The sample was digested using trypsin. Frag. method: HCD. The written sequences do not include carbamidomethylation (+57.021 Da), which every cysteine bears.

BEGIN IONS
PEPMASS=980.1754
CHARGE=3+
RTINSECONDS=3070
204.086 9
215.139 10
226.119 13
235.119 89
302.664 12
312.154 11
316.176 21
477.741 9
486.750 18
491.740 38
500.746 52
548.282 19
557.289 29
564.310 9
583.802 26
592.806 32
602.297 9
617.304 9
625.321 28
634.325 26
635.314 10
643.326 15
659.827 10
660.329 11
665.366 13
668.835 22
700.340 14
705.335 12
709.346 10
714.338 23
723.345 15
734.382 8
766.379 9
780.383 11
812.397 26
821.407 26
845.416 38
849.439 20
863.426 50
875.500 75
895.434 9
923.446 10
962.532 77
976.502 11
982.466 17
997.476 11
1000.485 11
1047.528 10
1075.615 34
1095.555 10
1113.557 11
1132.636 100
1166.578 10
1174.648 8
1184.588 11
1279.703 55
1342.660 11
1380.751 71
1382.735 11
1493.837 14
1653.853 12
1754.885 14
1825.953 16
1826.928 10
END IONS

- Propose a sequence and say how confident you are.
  {"HPVDSVIDHLATCITFGLSPLTFLER": "almost certain, 99%"}

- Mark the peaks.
  - internal-IT, 215.139
- b2, 235.119
- internal-PVD, 312.154
- b3-H2O, 316.176
- b9-H2O²⁺, 491.740
- b9²⁺, 500.746
- b10-H2O²⁺, 548.282
- b10²⁺, 557.289
- y4, 564.310
- b11-H2O²⁺, 583.802
- b11²⁺, 592.806
- b6-H2O, 617.304
- b12-H2O²⁺, 634.325
- b6, 635.314
- b12²⁺, 643.326
- y5, 665.366
- b13-H2O²⁺, 714.338
- b13²⁺, 723.345
- b15-H2O²⁺, 821.407
- b8-H2O, 845.416
- b8, 863.426
- y7, 875.500
- b17-H2O²⁺, 923.446
- y8, 962.532
- b9-H2O, 982.466
- b9, 1000.485
- y9, 1075.615
- b10-H2O, 1095.555
- y10, 1132.636
- y11, 1279.703
- y12, 1380.751
- y13, 1493.837
- y14, 1653.853
- y16, 1825.953

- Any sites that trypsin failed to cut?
  It has none.

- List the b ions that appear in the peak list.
  b2, b6, b8, b9, b10, b11, b12 and b13.

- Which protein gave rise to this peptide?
  Vang protein 1 (EmuJ_000237300, A0A087W1E9), residues 639 to 664.

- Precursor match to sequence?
  theoretical_mz=980.1759; error=-0.5 ppm.